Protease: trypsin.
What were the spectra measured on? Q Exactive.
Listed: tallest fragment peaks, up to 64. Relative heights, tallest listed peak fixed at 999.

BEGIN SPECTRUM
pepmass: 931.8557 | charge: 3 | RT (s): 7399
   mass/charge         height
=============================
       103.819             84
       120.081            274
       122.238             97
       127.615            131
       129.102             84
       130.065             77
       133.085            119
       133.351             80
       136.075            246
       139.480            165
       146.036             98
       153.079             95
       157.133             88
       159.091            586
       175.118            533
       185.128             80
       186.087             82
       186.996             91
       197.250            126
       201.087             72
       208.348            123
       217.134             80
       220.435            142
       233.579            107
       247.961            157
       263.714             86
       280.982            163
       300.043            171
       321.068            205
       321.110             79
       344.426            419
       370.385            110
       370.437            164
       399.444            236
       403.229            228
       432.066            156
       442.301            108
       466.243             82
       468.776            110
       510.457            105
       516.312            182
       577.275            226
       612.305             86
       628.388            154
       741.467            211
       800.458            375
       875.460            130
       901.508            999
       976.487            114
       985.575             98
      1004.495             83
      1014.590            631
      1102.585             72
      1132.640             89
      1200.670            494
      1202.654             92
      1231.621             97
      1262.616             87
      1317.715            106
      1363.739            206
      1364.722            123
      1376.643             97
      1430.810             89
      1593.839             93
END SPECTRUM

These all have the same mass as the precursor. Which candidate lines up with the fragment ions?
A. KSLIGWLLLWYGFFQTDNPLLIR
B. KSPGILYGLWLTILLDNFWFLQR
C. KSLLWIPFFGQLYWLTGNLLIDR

Selected: C, KSLLWIPFFGQLYWLTGNLLIDR. Matching b and y ions: 4 for A, 1 for B and 13 for C.

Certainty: 99%
Annotation:
immonium F 120.081
immonium Y 136.075
immonium W 159.091
y1 175.118
int. GQ 186.087
y3 403.229
b4 442.301
y4 516.312
int. PFFGQ 577.275
b6 741.467
y7 800.458
y8 901.508
b8 985.575
y9 1014.590
b9 1132.640
y10 1200.670
y11 1363.739
b12 1430.810